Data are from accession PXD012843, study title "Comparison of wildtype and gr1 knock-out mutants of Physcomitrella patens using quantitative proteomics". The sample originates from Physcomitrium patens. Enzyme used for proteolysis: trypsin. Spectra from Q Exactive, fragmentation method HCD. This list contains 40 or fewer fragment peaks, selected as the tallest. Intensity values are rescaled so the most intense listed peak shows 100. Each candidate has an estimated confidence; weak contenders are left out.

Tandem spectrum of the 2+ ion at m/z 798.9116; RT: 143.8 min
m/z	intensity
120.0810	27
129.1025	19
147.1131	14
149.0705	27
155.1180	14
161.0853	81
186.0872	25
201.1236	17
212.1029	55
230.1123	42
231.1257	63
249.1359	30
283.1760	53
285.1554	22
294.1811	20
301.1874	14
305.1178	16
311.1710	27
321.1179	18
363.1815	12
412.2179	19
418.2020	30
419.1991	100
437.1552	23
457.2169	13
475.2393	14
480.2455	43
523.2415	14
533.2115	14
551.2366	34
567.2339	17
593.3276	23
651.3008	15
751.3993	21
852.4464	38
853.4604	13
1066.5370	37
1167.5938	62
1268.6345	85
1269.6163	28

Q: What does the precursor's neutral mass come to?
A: Neutral mass = 2 × (m/z − 1.00728) = 1595.809 Da.

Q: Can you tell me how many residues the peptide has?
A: Peptide length = 16 residues.

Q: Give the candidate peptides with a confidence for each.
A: AGTVTTDVTSAIGEFK [very high, 99%]

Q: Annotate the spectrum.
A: 147.1131 is y1, 294.1811 is y2, 480.2455 is y4, 593.3276 is y5, 751.3993 is y7, 852.4464 is y8, 1066.5370 is y10, 1167.5938 is y11, 1268.6345 is y12, 230.1123 is b3, 129.1025 is y1-H2O, 212.1029 is b3-H2O, 311.1710 is b4-H2O, 412.2179 is b5-H2O, 201.1236 is TV internal, 120.0810 is immonium F